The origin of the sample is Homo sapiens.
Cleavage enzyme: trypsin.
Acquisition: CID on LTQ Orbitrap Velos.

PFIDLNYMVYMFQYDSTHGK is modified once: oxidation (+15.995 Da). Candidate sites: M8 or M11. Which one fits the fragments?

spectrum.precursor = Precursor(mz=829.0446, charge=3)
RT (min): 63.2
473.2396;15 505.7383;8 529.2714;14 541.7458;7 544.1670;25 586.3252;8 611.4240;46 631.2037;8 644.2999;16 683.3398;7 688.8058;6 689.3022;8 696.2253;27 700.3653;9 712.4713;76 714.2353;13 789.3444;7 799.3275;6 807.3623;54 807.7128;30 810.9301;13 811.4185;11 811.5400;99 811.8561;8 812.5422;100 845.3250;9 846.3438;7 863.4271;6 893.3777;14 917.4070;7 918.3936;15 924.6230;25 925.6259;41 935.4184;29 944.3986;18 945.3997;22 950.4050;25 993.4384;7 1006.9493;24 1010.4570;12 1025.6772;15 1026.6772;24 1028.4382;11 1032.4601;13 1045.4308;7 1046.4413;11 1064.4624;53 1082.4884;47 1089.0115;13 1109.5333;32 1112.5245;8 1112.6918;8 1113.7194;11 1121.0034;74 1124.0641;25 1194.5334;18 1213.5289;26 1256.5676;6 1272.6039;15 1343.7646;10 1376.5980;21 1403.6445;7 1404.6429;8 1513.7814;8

M8 accounts for b9+ at 1109.5333, y10+ at 1213.5289 and y11+ at 1376.5980, which M11 cannot do. Assigned site M8: PFIDLNYM[Oxidation]VYMFQYDSTHGK.

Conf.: almost certain
Peak identities: {"y18++": 1121.0034, "y7+": 807.3623, "y17++": 1064.4624, "y9+": 1082.4884, "b9+": 1109.5333, "prec-CH4SO+++": 807.7128, "y8+": 935.4184, "y10+": 1213.5289, "y15++": 950.4050, "y16++": 1006.9493, "y11+": 1376.5980, "y19++": 1194.5334, "y6+": 644.2999, "y8-NH3+": 918.3936, "b4+": 473.2396, "b10+": 1272.6039, "y14++": 893.3777, "y5+": 529.2714, "y17-CH4SO++": 1032.4601, "b8+": 1010.4570, "b6+": 700.3653, "b5+": 586.3252, "y13++": 811.8561, "y11++ M+1": 689.3022, "b11+ M+1": 1404.6429, "b8-NH3+": 993.4384, "y8-H2O+": 917.4070, "b6-NH3+": 683.3398, "y7-H2O+": 789.3444, "y9++": 541.7458, "b11+": 1403.6445, "b7+": 863.4271, "y11++": 688.8058}